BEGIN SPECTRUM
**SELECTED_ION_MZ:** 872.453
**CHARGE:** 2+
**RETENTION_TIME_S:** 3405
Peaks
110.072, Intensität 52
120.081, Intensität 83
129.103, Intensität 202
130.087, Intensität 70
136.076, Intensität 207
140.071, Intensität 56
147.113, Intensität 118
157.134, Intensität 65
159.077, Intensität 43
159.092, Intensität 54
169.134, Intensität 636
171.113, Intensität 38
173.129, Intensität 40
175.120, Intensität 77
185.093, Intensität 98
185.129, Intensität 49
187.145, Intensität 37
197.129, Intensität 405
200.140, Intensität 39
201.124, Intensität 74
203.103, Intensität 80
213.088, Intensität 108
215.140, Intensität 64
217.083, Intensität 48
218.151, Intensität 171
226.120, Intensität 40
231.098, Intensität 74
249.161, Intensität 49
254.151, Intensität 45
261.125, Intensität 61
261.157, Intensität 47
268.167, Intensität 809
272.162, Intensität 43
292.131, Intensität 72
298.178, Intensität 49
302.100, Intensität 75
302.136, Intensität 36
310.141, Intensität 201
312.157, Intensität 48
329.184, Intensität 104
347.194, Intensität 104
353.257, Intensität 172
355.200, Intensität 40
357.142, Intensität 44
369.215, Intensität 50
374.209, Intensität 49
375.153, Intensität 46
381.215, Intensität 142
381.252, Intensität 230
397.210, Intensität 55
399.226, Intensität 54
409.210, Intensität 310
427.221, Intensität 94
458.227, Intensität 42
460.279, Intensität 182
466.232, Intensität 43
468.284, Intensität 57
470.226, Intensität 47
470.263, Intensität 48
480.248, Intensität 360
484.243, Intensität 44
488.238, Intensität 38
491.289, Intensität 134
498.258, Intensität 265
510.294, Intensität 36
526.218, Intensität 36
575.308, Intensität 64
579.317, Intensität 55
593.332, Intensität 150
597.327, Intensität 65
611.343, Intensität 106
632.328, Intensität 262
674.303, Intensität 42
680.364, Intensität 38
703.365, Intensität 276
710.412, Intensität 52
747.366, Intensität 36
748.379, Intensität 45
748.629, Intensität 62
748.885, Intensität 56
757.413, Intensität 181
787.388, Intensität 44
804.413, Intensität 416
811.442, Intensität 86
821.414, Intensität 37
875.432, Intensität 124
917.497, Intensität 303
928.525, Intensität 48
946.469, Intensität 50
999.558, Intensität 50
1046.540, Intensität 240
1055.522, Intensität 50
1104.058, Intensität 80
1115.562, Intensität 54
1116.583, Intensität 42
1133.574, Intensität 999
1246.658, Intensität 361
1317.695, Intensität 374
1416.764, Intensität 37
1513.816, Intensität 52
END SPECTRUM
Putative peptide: ETPVAISELTAGDIEAK (0.99)
Elemental formula: C75H126N18O29
Monoisotopic mass: 1742.8938 Da
Intensity explained: 75%
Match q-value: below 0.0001
Measured neutral mass: 1742.891 Da
Order not fixed by the main ion series: E1-T2
Peak identities: 129.103 -> y1-H2O; 130.087 -> y1-NH3; 147.113 -> y1; 157.134 -> int. AI-CO; 169.134 -> int. PV-CO; 171.113 -> int. VA; 185.129 -> int. AI; 187.145 -> int. LT-CO; 197.129 -> int. PV; 200.140 -> y2-H2O; 201.124 -> y2-NH3; 203.103 -> a2; 213.088 -> b2-H2O; 215.140 -> int. LT; 217.083 -> int. SE; 218.151 -> y2; 231.098 -> b2; 254.151 -> int. AIS-H2O; 268.167 -> int. PVA; 272.162 -> int. AIS; 298.178 -> int. TPV; 310.141 -> b3-H2O; 329.184 -> y3-H2O; 347.194 -> y3; 369.215 -> int. TPVA; 381.252 -> int. PVAI; 399.226 -> a4; 409.210 -> b4-H2O; 427.221 -> b4; 460.279 -> y4; 468.284 -> int. PVAIS; 470.263 -> a5; 480.248 -> b5-H2O; 498.258 -> b5; 575.308 -> y5; 593.332 -> b6-H2O; 597.327 -> int. PVAISE; 611.343 -> b6; 632.328 -> y6; 680.364 -> b7-H2O; 703.365 -> y7; 757.413 -> y15²⁺; 787.388 -> y8-NH3; 804.413 -> y8; 917.497 -> y9; 1046.540 -> y10; 1115.562 -> y11-H2O; 1133.574 -> y11; 1246.658 -> y12; 1317.695 -> y13; 1416.764 -> y14; 1513.816 -> y15

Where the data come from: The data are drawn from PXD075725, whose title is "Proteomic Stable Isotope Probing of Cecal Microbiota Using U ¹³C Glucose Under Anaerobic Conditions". The sample: organism: mouse cecal microbiota; treatment: 100% U-13C glucose labelling; medium: deoxygenated M9 medium with 0.3 g/L sodium thioglycolate; setting: anaerobic incubation. Enzyme used for proteolysis: trypsin. Spectra from Orbitrap Fusion Lumos, fragmentation method HCD.